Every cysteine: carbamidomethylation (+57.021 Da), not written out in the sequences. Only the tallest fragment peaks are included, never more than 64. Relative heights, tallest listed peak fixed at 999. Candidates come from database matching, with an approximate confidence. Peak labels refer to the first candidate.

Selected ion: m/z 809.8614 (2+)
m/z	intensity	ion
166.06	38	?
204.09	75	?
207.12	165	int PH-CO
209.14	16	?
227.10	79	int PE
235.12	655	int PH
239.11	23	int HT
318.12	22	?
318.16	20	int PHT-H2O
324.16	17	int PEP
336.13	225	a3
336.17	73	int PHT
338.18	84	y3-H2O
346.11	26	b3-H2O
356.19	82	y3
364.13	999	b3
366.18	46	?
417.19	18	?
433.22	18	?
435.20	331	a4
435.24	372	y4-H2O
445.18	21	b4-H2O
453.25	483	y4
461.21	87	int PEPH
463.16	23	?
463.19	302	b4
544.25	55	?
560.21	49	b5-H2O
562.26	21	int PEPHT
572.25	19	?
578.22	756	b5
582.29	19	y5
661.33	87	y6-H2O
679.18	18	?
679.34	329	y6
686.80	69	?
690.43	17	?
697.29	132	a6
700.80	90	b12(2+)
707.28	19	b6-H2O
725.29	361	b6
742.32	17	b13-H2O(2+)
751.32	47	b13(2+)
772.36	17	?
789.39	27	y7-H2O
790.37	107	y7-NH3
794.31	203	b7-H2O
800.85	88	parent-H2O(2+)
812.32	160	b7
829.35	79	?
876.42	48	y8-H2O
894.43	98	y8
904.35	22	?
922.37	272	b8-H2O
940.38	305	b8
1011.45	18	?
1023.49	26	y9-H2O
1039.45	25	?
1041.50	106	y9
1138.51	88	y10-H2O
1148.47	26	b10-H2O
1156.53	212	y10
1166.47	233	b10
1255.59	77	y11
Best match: [Gln->pyro-Glu]-QDHVDFSQPEPHTV
Conf.: 99%
Not ruled out: nothing close
Mods: cyclisation to pyroglutamate on the N-terminus | Molecular formula: C71H99N19O25 | Backbone bonds with an ion: 11 of 13 | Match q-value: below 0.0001 | Protein match: Semaphorin-7A (Sema7a, Q9QUR8) | Species: Mus musculus | Residues whose order the peaks leave open: Q1-H3

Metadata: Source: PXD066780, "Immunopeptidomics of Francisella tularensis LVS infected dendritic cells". Sample preparation did not include digestion with a protease. Run on Q Exactive.